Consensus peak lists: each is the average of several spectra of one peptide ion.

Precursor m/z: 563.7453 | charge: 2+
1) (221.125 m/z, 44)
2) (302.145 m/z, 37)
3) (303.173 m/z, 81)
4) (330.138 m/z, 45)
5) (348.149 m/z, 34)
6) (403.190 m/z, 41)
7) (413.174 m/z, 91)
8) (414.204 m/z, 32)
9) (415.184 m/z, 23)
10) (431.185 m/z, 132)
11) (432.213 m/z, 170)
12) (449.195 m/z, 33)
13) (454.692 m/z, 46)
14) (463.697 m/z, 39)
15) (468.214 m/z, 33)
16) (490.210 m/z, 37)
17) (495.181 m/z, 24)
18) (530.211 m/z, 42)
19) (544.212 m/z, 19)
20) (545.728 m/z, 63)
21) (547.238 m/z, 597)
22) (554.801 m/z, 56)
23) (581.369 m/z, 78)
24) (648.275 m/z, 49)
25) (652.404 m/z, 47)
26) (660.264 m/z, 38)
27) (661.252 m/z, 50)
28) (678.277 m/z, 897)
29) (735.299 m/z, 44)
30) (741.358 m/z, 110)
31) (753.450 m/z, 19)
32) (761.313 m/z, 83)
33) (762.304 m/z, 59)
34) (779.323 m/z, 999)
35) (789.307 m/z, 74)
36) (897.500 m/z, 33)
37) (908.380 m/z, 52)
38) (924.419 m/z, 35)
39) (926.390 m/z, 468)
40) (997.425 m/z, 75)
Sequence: EAFTMDEQR, near certain
Mods: none
Theoretical neutral mass: 1125.4761 Da
Backbone bonds with an ion: 7 of 8
Residues whose order the peaks leave open: Q8-R9
Peak assignments:
779.32 → y6
678.28 → y5
547.24 → y4
926.39 → y7
432.21 → y3
431.19 → b4-H2O
761.31 → y6-H2O
303.17 → y2
997.43 → y8
762.30 → y6-H2O 13C
908.38 → y7-H2O
661.25 → y5-NH3
454.69 → y7-H2O++
330.14 → b3-H2O
530.21 → y4-NH3
463.70 → y7++
660.26 → y5-H2O
490.21 → y8-H2O++
348.15 → b3
449.20 → b4
414.20 → y3-H2O
495.18 → int FTMD
415.18 → y3-NH3

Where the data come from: The sample originates from Zea mays. Fragmentation was carried out by CID.